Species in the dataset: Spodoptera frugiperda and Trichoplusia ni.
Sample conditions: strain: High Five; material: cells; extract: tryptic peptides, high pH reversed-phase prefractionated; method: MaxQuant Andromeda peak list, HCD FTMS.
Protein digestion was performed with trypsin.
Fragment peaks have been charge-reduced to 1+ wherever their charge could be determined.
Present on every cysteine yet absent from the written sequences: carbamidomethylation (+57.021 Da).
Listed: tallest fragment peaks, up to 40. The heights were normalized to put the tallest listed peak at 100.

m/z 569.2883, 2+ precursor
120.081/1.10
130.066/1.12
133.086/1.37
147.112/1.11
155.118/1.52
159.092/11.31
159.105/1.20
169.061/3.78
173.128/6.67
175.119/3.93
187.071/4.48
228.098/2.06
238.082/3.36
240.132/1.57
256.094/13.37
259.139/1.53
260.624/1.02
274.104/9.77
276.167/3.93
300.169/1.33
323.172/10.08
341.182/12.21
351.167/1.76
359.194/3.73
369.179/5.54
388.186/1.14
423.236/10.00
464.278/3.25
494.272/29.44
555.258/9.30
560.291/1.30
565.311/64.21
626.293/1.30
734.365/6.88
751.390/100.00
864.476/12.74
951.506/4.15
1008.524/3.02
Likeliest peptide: EGSIWAAFTR - 99%
PTMs: none
Elemental formula: C52H76N14O15
Monoisotopic mass: 1136.5615 Da
Matched intensity: 85%
Bonds covered: 9 of 9
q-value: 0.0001
Assigned peaks: immonium F 120.081 | immonium W 159.092 | b2-H2O+ 169.061 | y1+ 175.119 | b2+ 187.071 | b3-H2O+ 256.094 | y2-NH3+ 259.139 | b3+ 274.104 | y2+ 276.167 | internal-IW 300.169 | b4-H2O+ 369.179 | y3+ 423.236 | y4+ 494.272 | b5-H2O+ 555.258 | p-H2O++ 560.291 | y5+ 565.311 | b6-H2O+ 626.293 | y6-NH3+ 734.365 | y6+ 751.390 | y7+ 864.476 | y8+ 951.506 | y9+ 1008.524